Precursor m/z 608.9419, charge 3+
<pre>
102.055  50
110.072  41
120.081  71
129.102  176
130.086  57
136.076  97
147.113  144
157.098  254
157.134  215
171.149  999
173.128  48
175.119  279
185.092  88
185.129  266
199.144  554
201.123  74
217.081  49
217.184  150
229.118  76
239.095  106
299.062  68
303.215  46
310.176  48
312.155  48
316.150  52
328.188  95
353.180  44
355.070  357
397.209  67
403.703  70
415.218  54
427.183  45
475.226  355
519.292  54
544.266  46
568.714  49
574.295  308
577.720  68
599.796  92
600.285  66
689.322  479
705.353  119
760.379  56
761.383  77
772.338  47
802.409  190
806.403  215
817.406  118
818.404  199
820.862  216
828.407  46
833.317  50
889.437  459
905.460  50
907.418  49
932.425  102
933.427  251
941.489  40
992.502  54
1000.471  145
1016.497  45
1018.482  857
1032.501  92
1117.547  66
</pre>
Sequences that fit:
1. SPPC(+57.02)EDFSVTGESEKR (confident)
Modified residues: carbamidomethylation on C4 | Mass error: +2.3 ppm | Bonds covered: 8 of 15 | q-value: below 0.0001 | Stretches of unproven order: S1-P2, C4-F7, S8-V9, G11-E12, S13-E14
Matched peaks:
102.055 → Imm-E
120.081 → Imm-F
157.098 → a2
175.119 → y1
185.092 → b2
303.215 → y2
353.180 → y6^2
403.703 → y7^2
519.292 → y4
705.353 → y6
772.338 → y13^2
806.403 → y7
820.862 → y14^2
833.317 → b7
992.502 → y9
Likely co-fragmented peptide: VVESLDVGQDR (2+, m/z 608.81): b2 199.144, b3 328.188, b4 415.218, y4 475.226, y5 574.295, y6 689.322, y7 802.409, y8 889.437, y9 1018.482, y10 1117.547

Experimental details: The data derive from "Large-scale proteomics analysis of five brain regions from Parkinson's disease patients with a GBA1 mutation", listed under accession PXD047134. The sample was taken from Homo sapiens. Conditions of this sample: material: brain tissue; clinical group: idiopathic Parkinson's disease. Protein cleavage by trypsin. For these measurements the instrument was Q Exactive HF and fragmentation was done by HCD.